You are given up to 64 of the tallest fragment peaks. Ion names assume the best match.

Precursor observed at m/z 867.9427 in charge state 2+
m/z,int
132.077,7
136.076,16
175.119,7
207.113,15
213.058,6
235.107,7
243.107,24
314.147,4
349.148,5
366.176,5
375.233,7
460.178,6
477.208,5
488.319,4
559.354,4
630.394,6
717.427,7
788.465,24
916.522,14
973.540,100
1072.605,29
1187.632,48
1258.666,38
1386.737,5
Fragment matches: 175.12 (y1 +R); 375.23 (y3 +SL); 488.32 (y4 +L); 559.35 (y5 +A); 630.39 (y6 +A); 717.43 (y7 +S); 788.47 (y8 +A); 916.52 (y9 +Q); 973.54 (y10 +G); 1072.61 (y11 +V); 1187.63 (y12 +D); 1258.67 (y13 +A); 1386.74 (y14 +Q); 235.11 (b2 +AY); 349.15 (b3 +N); 477.21 (b4 +Q); 460.18 (b4-NH3); 207.11 (a2); 243.11 (internal NQ); 314.15 (internal NQA); 136.08 (immonium Y)
Ranking:
* AYNQADVGQASAALSLR, probability 99%
PTMs: none
Molecular formula: C73H119N23O26
Monoisotopic mass: 1733.8697 Da
Explained intensity: 96%
Backbone bonds with an ion: 14 of 16
Order not shown by the fragments: A1-Y2, S15-L16

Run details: This one is from Microbacterium sp. Shotgun proteomics of the bacterium Microbacterium sp. Viu2A exposed to 10 µM uranyl nitrate versus an unexposed control. Cells were sampled 30 min, 4 h and 24 h after exposure, and proteins were identified against a database derived from the strain's complete genome. The sample: strain: Viu2A. The digesting enzyme was trypsin. The instrument was Q Exactive HF.